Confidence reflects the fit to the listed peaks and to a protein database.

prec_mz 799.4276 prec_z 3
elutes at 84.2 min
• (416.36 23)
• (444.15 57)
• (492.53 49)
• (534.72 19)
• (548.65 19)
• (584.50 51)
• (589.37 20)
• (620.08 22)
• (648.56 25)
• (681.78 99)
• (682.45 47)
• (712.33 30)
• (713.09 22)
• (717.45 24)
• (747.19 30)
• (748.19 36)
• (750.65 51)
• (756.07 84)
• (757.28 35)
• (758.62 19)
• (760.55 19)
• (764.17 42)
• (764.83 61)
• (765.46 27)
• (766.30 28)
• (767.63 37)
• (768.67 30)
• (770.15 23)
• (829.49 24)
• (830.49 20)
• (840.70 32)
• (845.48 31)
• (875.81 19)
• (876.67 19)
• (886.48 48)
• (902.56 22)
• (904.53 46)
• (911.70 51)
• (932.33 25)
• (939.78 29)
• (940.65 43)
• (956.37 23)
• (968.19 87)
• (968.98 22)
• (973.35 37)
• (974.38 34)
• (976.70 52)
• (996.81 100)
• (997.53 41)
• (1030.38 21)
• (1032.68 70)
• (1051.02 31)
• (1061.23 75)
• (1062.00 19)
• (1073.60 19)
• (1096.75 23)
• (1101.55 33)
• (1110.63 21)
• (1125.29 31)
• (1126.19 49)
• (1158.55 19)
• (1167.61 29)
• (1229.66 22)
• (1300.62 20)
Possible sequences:
1) HIH[Carbamidomethyl]ITLNPLAQQQQQALEEK	possible
2) H[Carbamidomethyl]IHITLNPLAQQQQQALEEK	unlikely
Protein: Interference hedgehog (ihog, Q9VM64)
Residues: 771-790
Neutral mass: 2395.261 Da
Peak annotations, taking the likeliest candidate:
mz,ion
996.81,b(17)²⁺
756.07,y(13)²⁺
1061.23,b(18)²⁺
976.70,y(17)²⁺
584.50,b(10)²⁺
492.53,b(8)²⁺
886.48,b(7)
904.53,b(15)²⁺
973.35,y(8)
1101.55,y(9)
840.70,b(14)²⁺
845.48,y(7)
712.33,b(12)²⁺
1167.61,b(10)
648.56,b(11)²⁺
717.45,y(6)
956.37,y(8)-NH3
1096.75,b(9)
1229.66,y(10)
1300.62,y(11)
589.37,y(5)
1073.60,y(18)²⁺

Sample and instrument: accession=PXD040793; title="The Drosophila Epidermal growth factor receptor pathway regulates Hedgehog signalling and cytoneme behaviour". Taxonomy: Drosophila melanogaster. Experimental condition: material: whole larvae; genotype: act-Gal4, Gal80ts > UAS-Ihog-RFP; treatment: RFP-Trap pull-down of Ihog-RFP; time: 18 h transgene expression; extract: RFP-Trap immunoprecipitate. Protein cleavage by trypsin. The measurements used LTQ Orbitrap Velos as the mass spectrometer and CID for fragmentation. Low-resolution MS/MS; allow 0.5 m/z on fragment masses.